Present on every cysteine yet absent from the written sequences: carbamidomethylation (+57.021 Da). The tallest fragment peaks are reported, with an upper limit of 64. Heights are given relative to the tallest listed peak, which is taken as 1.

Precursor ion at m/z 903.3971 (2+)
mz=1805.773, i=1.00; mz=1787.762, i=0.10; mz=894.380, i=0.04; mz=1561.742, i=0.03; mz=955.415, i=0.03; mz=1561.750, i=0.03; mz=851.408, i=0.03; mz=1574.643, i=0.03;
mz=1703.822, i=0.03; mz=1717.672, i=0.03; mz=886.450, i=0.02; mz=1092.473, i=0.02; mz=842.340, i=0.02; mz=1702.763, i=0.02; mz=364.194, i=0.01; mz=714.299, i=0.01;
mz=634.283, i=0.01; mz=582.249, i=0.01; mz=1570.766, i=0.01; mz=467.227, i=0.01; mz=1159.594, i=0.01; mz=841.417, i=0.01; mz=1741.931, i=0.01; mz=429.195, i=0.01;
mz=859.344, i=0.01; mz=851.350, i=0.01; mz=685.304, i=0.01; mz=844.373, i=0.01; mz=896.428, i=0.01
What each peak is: y3 at 467.227; y4 at 582.249; b6 at 714.299; y6 at 842.340; b7 at 851.350; parent-H2O++ at 894.380; y7 at 955.415; y8 at 1092.473; y12-H2O at 1574.643; parent at 1805.773
Suggested sequence: VNQENEHLMEDYER (0.90)
Mods: none
Calculated monoisotopic mass: 1804.7686 Da
Precursor error: +6.1 ppm
Share of listed intensity explained: 74%
Backbone bonds with an ion: 5 of 13
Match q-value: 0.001
Peptide ends: one end was not made by the enzyme

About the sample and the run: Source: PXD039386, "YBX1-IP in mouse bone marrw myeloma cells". Biological source: Mus musculus. Digestion was done with trypsin. These are CID spectra acquired on Q Exactive HF.